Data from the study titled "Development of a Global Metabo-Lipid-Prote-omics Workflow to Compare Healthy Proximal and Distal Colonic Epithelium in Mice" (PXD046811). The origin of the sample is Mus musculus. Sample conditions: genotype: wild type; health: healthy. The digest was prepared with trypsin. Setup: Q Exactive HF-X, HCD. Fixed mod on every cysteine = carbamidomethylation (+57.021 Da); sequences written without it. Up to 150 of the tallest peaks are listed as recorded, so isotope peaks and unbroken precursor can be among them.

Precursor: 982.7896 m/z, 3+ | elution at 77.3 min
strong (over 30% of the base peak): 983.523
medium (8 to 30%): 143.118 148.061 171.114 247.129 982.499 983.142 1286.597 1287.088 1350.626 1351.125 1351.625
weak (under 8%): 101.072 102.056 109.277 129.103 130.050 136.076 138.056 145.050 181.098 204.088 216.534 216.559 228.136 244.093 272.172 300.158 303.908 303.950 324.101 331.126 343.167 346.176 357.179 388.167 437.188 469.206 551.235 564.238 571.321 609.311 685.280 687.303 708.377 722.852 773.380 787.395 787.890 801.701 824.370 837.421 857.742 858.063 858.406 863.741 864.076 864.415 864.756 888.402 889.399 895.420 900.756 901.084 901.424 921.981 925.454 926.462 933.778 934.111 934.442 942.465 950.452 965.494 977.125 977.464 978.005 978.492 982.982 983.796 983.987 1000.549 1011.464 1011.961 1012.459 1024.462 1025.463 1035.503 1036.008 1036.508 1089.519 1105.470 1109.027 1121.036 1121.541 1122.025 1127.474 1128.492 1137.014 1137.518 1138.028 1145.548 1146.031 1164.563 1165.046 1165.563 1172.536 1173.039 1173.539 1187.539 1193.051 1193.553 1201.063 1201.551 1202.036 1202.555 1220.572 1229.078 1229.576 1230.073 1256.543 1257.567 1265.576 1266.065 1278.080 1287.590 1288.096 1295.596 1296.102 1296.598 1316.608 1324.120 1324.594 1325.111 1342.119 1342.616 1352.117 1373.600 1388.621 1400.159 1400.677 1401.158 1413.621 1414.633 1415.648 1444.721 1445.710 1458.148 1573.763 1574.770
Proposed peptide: GLEGPWERPPPLDEPQRDGNSEDQVE
Reliability: very strong, 99%
Also possible: none found
Formula: C125H188N36O47; Calculated monoisotopic mass: 2945.3428 Da; Precursor mass error: +1.4 ppm; Cleavages seen: 15 of 25; Protein: Protein phosphatase 1 regulatory subunit 1B (Ppp1r1b, Q60829); Precursor neutral mass: 2945.347 Da
Marked peaks:
y1 148.061
y2 247.129
y12 1373.600
y12++ 687.303
y18++ 1011.464
y19++ 1089.519
y22++ 1295.596
y23++ 1324.120
y24++ 1388.621
b2 171.114
b3 300.158
b4 357.179
b8 925.454
b13 1444.721
b13++ 722.852
b14 1573.763
b14++ 787.395
b17++ 978.005
b18++ 1035.503
b20++ 1121.036
b21++ 1164.563
b22++ 1229.078
b23++ 1286.597
b24++ 1350.626
b25++ 1400.159
y1-H2O 130.050
b22-NH3++ 1220.572
b23-NH3++ 1278.080
b24-NH3++ 1342.119
a2 143.118
p-NH3+++ 977.125
QV internal 228.136
DQ internal 244.093
NSE internal 331.126
imm. Q 101.072
imm. E 102.056
b14++ iso1 787.890
b8 iso1 926.462
p-NH3+++ iso1 977.464
y18++ iso1 1011.961
y18++ iso2 1012.459
b18++ iso1 1036.008
b18++ iso2 1036.508
b20++ iso1 1121.541
b22++ iso1 1229.576
b22++ iso2 1230.073
b23++ iso1 1287.088
b23++ iso2 1287.590
b23++ iso3 1288.096
y22++ iso1 1296.102
y22++ iso2 1296.598
b24-NH3++ iso1 1342.616
b24++ iso1 1351.125
b24++ iso2 1351.625
b24++ iso3 1352.117
b14 iso1 1574.770